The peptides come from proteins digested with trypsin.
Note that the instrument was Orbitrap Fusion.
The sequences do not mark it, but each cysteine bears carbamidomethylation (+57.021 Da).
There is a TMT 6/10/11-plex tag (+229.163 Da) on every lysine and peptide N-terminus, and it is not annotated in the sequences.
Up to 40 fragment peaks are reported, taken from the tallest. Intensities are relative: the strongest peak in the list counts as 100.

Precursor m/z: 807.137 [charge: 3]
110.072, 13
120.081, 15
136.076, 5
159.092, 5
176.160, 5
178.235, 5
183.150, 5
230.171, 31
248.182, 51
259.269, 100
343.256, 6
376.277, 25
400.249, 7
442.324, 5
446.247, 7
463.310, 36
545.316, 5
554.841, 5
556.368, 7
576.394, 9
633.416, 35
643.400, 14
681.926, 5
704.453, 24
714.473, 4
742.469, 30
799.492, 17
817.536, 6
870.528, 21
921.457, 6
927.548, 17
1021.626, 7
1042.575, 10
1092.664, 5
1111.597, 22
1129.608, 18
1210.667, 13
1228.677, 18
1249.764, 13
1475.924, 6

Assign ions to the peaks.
{"376.277": "y1", "463.310": "y2", "576.394": "y3", "633.416": "y4", "704.453": "y5", "817.536": "y6", "1021.626": "y8", "1092.664": "y9", "343.256": "b1", "442.324": "b2", "556.368": "b3", "643.400": "b4", "742.469": "b5", "799.492": "b6", "870.528": "b7", "927.548": "b8", "1042.575": "b9", "1129.608": "b10", "1228.677": "b11", "1111.597": "b10-H2O", "1210.667": "b11-H2O", "714.473": "a5", "120.081": "imm(F)", "230.171": "whole tag"}

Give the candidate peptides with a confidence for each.
LVNSVGAGDSVVAGFLAGISK
Posterior probability: 0.99

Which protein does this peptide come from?
1-phosphofructokinase (fruK, O31714), residues 241 to 261.

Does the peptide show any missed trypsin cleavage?
No site was missed.

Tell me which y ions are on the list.
y1, y2, y3, y4, y5, y6, y8 and y9.